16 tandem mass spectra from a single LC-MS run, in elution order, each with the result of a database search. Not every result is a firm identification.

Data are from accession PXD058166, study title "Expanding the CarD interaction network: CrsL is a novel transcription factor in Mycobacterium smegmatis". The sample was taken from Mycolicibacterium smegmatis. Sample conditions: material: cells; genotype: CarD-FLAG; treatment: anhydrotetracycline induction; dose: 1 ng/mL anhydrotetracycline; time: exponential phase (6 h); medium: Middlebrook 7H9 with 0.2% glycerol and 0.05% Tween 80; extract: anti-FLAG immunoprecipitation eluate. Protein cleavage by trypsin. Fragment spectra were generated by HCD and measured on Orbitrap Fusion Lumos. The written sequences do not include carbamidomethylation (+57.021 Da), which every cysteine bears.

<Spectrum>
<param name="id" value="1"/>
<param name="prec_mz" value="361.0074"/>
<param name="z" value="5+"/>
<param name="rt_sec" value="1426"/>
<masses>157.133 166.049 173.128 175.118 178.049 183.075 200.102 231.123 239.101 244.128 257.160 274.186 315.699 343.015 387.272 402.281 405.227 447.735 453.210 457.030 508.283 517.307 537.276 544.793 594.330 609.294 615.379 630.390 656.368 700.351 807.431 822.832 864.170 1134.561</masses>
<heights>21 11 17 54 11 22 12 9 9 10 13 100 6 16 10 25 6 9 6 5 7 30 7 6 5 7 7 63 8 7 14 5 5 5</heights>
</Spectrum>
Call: AQGVSIHDKHIEVIVR (prob. 90%)
PTMs: none; Chemical formula: C79H133N25O23; Matched intensity: 45%; Taxon: Mycolicibacterium smegmatis
Annotation: 274.186 -> y2, 175.118 -> y1, 183.075 -> b2-NH3, 257.160 -> y2-NH3, 200.102 -> b2, 244.128 -> int. DK, 387.272 -> y3, 615.379 -> y5, 537.276 -> b10(2+), 508.283 -> int. KHIE, 453.210 -> int. SIHD

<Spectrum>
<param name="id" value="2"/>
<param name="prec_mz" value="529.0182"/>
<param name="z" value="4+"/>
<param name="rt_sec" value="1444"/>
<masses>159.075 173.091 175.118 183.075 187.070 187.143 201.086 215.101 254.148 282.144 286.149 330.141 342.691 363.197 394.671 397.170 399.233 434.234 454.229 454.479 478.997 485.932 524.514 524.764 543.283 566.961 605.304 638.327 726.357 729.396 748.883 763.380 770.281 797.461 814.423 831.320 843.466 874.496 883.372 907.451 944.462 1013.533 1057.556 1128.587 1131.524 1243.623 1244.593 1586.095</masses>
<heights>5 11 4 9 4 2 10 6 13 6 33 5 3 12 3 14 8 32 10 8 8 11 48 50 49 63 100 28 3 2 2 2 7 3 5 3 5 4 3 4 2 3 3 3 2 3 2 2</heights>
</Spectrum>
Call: EAVDAGDKDKASELLHATSR (prob. 99%)
PTMs: none; Chemical formula: C87H145N27O34; Matched intensity: 89%; Taxon: Mycolicibacterium smegmatis
Annotation: 605.304 -> y17(3+), 566.961 -> y16(3+), 524.764 -> precursor-NH3(4+), 543.283 -> y15(3+), 524.514 -> precursor-H2O(4+), 286.149 -> y5(2+), 434.234 -> y4, 638.327 -> y18(3+), 397.170 -> b4-H2O, 363.197 -> y3, 485.932 -> y13(3+), 173.091 -> a2, 201.086 -> b2, 454.229 -> y17(4+), 183.075 -> b2-H2O, 454.479 -> y17(4+) isotope, 399.233 -> y7(2+), 478.997 -> y18(4+), 215.101 -> int. VD, 282.144 -> b3-H2O, 814.423 -> y15(2+), 159.075 -> int. AS, 907.451 -> y17(2+), 187.070 -> int. DA, 175.118 -> y1, 342.691 -> y6(2+), 1013.533 -> y9, 797.461 -> y7, 883.372 -> b9-H2O

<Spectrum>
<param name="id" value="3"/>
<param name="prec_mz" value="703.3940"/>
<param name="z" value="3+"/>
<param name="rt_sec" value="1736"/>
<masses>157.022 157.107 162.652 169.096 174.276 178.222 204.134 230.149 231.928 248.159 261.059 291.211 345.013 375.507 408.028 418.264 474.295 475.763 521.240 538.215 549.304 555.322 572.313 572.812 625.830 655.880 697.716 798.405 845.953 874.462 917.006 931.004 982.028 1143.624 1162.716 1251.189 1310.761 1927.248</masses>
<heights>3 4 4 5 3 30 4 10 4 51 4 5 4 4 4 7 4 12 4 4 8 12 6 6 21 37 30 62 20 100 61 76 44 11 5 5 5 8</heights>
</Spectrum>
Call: RVVAEGGEPAAGRPVLMGITK (prob. 90%)
PTMs: none; Chemical formula: C91H158N28O27S; Matched intensity: 65%; Taxon: Mycolicibacterium smegmatis
Annotation: 874.462 -> b18(2+), 931.004 -> b19(2+), 798.405 -> b8, 248.159 -> y2, 655.880 -> y13(2+), 697.716 -> precursor-NH3(3+), 625.830 -> b13(2+), 845.953 -> b17(2+), 555.322 -> b5, 230.149 -> y2-H2O, 549.304 -> y5, 418.264 -> y4, 1310.761 -> y13, 169.096 -> int. PA

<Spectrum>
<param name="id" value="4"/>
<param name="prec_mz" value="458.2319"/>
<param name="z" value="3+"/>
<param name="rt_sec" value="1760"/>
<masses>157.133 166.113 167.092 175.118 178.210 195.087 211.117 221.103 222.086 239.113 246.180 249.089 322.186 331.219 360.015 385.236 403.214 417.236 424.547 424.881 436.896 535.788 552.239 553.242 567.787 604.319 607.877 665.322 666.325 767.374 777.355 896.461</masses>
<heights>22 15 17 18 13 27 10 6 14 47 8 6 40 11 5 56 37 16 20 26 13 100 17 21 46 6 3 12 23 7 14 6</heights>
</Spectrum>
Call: THWDM(+15.99)LLERR (prob. 90%)
PTMs: oxidation on M5; Chemical formula: C59H93N19O17S; Matched intensity: 56%; Taxon: Mycolicibacterium smegmatis
Annotation: 535.788 -> y8-CH4SO(2+), 385.236 -> y6-CH4SO(2+), 239.113 -> b2, 567.787 -> y8(2+), 424.881 -> y9(3+) isotope, 424.547 -> y9(3+), 175.118 -> y1, 417.236 -> y6(2+), 166.113 -> y2(2+), 436.896 -> precursor-CH4SO(3+), 331.219 -> y2, 211.117 -> a2, 221.103 -> b2-H2O

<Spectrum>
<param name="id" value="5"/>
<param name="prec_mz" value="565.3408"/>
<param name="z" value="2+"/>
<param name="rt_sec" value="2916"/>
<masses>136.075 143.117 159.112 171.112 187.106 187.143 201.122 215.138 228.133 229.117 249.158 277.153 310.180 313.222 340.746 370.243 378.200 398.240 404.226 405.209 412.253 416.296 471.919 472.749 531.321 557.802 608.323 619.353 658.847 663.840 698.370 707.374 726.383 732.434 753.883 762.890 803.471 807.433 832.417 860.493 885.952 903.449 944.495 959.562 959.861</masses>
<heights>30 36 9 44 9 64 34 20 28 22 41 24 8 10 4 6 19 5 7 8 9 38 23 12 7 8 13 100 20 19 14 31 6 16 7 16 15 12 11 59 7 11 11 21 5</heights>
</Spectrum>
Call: AVVGALPFVTR (prob. 99%)
PTMs: none; Chemical formula: C53H88N14O13; Matched intensity: 37%; Taxon: Mycolicibacterium smegmatis
Annotation: 619.353 -> y5, 860.493 -> y8, 171.112 -> b2, 143.117 -> a2, 228.133 -> int. VGA, 959.562 -> y9, 732.434 -> y6, 803.471 -> y7, 310.180 -> y5(2+), 370.243 -> a5, 398.240 -> b5
Probably mixed in: TIYILDEPTTGLHFEDIRK/4 at m/z 566.05, with 215.138 -> b2, 378.200 -> b3, 416.296 -> y3, 531.321 -> y4, 807.433 -> y6, 944.495 -> y7

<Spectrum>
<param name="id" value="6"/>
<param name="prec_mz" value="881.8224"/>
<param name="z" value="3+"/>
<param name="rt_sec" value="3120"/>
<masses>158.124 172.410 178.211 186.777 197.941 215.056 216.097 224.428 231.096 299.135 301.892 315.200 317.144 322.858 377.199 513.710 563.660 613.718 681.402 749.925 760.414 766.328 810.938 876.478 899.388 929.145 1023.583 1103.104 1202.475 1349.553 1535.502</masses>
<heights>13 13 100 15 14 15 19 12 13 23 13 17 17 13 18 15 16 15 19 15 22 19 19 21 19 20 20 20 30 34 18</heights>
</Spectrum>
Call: KLRPGEPPTKESAQTLLENLFFK (prob. 60%); or anything else (prob. 40%)
Annotation: 760.414 -> b14(2+), 876.478 -> y15-NH3(2+), 1023.583 -> y8, 681.402 -> b6, 810.938 -> b15(2+)

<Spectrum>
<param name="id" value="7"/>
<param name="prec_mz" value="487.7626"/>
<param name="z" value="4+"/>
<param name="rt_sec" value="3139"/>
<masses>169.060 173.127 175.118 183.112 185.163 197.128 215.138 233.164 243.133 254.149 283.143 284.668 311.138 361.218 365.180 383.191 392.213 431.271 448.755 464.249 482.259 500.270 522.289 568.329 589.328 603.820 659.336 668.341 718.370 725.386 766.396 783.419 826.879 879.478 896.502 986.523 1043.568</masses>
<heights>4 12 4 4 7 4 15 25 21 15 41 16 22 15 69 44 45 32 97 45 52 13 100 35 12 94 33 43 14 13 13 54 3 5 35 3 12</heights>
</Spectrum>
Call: EGLTVLEYFINTHGARK (prob. 99%)
PTMs: none; Chemical formula: C88H138N24O26; Matched intensity: 78%; Taxon: Mycolicibacterium smegmatis
Annotation: 522.289 -> y9(2+), 448.755 -> y8(2+), 603.820 -> y10(2+), 783.419 -> y7, 482.259 -> b5-H2O, 392.213 -> y7(2+), 383.191 -> b4-H2O, 668.341 -> y11(2+), 283.143 -> int. YF-CO, 568.329 -> y5, 896.502 -> y8, 659.336 -> y11-H2O(2+), 431.271 -> y4, 311.138 -> int. YF, 243.133 -> int. LE, 284.668 -> y5(2+), 215.138 -> int. LT, 500.270 -> b5, 766.396 -> y7-NH3, 1043.568 -> y9, 879.478 -> y8-NH3, 169.060 -> b2-H2O, 197.128 -> int. LT-H2O

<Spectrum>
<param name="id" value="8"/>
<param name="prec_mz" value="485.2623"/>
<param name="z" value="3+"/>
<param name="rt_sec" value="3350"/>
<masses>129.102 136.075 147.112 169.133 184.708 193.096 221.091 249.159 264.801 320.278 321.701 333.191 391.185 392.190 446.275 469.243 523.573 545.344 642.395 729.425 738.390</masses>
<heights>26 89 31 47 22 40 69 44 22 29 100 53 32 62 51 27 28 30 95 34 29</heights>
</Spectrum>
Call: LYGYEVSPVLWK (prob. 99%)
PTMs: none; Chemical formula: C72H104N14O18; Matched intensity: 69%; Taxon: Mycolicibacterium smegmatis
Annotation: 321.701 -> y5(2+), 642.395 -> y5, 136.075 -> immonium Y, 221.091 -> int. YG, 333.191 -> y2, 446.275 -> y3, 249.159 -> a2, 193.096 -> int. YG-CO, 729.425 -> y6, 147.112 -> y1, 545.344 -> y4, 129.102 -> y1-H2O

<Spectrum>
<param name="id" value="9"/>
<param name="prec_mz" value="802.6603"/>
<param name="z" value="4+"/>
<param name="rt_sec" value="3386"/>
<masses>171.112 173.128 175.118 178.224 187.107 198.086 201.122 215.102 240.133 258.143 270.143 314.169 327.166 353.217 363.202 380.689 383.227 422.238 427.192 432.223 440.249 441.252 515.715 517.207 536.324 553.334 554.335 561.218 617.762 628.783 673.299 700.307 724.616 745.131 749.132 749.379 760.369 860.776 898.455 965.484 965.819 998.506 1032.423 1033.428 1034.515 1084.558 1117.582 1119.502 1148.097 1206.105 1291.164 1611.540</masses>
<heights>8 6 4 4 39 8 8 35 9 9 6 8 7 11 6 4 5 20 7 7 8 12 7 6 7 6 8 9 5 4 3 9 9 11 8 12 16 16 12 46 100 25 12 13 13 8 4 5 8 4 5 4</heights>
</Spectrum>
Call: DVVGQEGLDKVFQVLRAPHTEEPTNWSR (prob. 90%)
PTMs: none; Chemical formula: C141H219N41O45; Matched intensity: 55%; Taxon: Mycolicibacterium smegmatis
Annotation: 965.819 -> y25(3+) isotope, 965.484 -> y25(3+), 187.107 -> a2, 215.102 -> b2, 998.506 -> y26(3+), 760.369 -> y6, 860.776 -> y22(3+), 1034.515 -> y17(2+), 749.379 -> b14-NH3(2+), 749.132 -> y26(4+), 1148.097 -> y19(2+), 314.169 -> b3, 1119.502 -> y9, 380.689 -> y6(2+), 628.783 -> y10(2+), 175.118 -> y1

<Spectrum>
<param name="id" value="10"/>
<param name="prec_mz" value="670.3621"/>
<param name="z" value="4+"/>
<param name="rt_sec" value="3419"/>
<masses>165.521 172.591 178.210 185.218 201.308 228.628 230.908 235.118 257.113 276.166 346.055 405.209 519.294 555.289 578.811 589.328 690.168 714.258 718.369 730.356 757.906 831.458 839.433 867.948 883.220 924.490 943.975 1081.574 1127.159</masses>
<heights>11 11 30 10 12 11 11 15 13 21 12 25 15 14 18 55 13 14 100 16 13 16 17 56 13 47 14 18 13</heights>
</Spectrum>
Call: (+42.01)-IFKVGDTVVYPHHGAALIEAIETR (prob. 90%)
PTMs: acetylation on the N-terminus; Chemical formula: C123H192N32O35; Matched intensity: 60%; Taxon: Mycolicibacterium smegmatis
Annotation: 718.369 -> y6, 867.948 -> b16(2+), 589.328 -> y5, 924.490 -> b17(2+), 405.209 -> y3, 276.166 -> y2, 839.433 -> y15(2+), 831.458 -> y7, 235.118 -> int. PH, 555.289 -> b15(3+), 757.906 -> y14(2+)

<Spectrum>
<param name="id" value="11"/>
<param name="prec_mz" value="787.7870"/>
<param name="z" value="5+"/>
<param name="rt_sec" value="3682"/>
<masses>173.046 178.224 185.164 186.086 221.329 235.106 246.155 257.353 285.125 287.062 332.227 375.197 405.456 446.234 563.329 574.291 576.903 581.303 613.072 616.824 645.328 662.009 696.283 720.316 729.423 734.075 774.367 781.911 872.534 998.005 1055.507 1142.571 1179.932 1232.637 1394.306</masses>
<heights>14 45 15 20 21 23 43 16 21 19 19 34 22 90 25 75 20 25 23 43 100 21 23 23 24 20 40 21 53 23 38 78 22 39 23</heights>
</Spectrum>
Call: AIQLHPLVCEAFNADFDGDQMAVHLPLSAEAQAEAR (prob. 90%)
PTMs: only the fixed ones; Chemical formula: C171H264N48O55S2; Matched intensity: 59%; Taxon: Mycolicibacterium smegmatis
Annotation: 645.328 -> y6, 446.234 -> y4, 1142.571 -> y11, 574.291 -> y5, 872.534 -> b8, 246.155 -> y2, 616.824 -> b11(2+), 774.367 -> y7, 1232.637 -> b11, 375.197 -> y3, 563.329 -> b5, 581.303 -> b10(2+), 781.911 -> y15(2+), 186.086 -> int. NA

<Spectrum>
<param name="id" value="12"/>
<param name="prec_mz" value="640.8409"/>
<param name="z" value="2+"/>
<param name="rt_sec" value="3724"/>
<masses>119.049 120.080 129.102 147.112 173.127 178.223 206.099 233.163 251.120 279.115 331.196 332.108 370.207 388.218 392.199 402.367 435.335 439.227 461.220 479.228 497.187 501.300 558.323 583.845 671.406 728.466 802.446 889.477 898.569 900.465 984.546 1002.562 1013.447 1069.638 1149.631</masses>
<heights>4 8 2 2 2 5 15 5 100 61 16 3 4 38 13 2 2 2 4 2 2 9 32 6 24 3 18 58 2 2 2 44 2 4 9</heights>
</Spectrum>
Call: MFLSMLGIGPSK (prob. 99%)
PTMs: none; Chemical formula: C58H97N13O15S2; Matched intensity: 88%; Taxon: Mycolicibacterium smegmatis
Annotation: 251.120 -> a2, 279.115 -> b2, 889.477 -> y9, 1002.562 -> y10, 388.218 -> y4, 558.323 -> y6, 671.406 -> y7, 802.446 -> y8, 331.196 -> y3, 392.199 -> b3, 501.300 -> y5, 1149.631 -> y11, 120.080 -> immonium F, 461.220 -> b4-H2O, 370.207 -> y4-H2O, 984.546 -> y10-H2O, 479.228 -> b4, 129.102 -> y1-H2O, 147.112 -> y1

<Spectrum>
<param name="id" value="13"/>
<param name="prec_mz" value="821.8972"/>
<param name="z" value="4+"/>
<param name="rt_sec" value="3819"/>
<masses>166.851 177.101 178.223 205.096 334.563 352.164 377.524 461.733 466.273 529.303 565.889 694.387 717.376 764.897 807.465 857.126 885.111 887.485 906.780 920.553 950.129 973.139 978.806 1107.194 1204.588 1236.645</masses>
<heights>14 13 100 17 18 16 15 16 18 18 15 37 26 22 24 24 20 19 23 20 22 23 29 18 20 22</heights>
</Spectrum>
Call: FGFSEIM(+15.99)MGTLEKDTTSGTDEALLDIYRK (prob. 30%); or FGFSEIMM(+15.99)GTLEKDTTSGTDEALLDIYRK (prob. 30%); or anything else (prob. 40%)
Localization is not certain.
Annotation for the first candidate: 694.387 -> y5, 807.465 -> y6, 920.553 -> y7, 466.273 -> y3, 205.096 -> b2, 352.164 -> b3, 177.101 -> a2

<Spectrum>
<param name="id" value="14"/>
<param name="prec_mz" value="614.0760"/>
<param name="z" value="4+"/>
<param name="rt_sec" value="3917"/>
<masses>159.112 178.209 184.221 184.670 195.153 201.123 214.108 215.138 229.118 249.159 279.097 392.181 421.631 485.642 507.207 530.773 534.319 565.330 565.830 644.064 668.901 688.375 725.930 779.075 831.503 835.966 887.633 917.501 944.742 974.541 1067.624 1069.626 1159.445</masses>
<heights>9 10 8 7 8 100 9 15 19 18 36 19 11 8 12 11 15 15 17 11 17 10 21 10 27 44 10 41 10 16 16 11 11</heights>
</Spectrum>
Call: DIYDLYGYNAVVHVLSASGIRK (prob. 90%)
PTMs: none; Chemical formula: C112H173N29O33; Matched intensity: 61%; Taxon: Mycolicibacterium smegmatis
Annotation: 201.123 -> a2, 835.966 -> y16(2+), 917.501 -> y17(2+), 279.097 -> int. YD, 831.503 -> y8, 725.930 -> y14(2+), 392.181 -> b3, 229.118 -> b2, 668.901 -> y13(2+), 1067.624 -> y10, 534.319 -> y10(2+), 507.207 -> b4

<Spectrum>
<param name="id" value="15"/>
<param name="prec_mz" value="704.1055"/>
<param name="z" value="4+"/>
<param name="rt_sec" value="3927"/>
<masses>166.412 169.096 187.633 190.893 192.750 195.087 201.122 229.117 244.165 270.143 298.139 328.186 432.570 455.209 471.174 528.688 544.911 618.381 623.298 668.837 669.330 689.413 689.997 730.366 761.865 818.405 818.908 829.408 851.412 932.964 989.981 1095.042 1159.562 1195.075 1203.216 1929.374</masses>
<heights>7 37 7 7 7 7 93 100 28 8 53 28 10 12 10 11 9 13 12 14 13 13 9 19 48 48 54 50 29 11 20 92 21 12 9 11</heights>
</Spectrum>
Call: DLVPAEPLDEVLADYDTWRNEKPK (prob. 90%)
PTMs: none; Chemical formula: C126H193N31O42; Matched intensity: 79%; Taxon: Mycolicibacterium smegmatis
Annotation: 229.117 -> b2, 201.122 -> a2, 1095.042 -> y18(2+), 818.908 -> y13(2+) isotope, 298.139 -> int. PAE, 829.408 -> y21(3+), 818.405 -> y13(2+), 761.865 -> y12(2+), 169.096 -> int. PA, 328.186 -> b3, 244.165 -> y2, 1159.562 -> y19(2+), 989.981 -> y16(2+), 730.366 -> y18(3+), 668.837 -> y10(2+), 455.209 -> int. EPLD, 1195.075 -> y20(2+), 623.298 -> int. PAEPLD

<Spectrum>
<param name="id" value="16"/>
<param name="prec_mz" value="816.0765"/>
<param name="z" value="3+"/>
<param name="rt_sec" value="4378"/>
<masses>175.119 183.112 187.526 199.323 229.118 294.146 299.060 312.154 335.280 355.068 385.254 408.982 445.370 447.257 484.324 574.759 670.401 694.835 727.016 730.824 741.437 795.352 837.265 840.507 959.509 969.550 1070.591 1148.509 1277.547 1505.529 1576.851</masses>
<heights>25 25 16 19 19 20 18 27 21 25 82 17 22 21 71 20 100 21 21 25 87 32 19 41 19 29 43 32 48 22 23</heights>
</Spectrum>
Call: FLGGELSDDDVEVTEVAWVPLR (prob. 90%)
PTMs: none; Chemical formula: C110H168N26O37; Matched intensity: 57%
Annotation: 670.401 -> y5, 741.437 -> y6, 385.254 -> y3, 484.324 -> y4, 1277.547 -> b12, 1070.591 -> y9, 840.507 -> y7, 1148.509 -> b11, 969.550 -> y8, 175.119 -> y1, 229.118 -> int. VE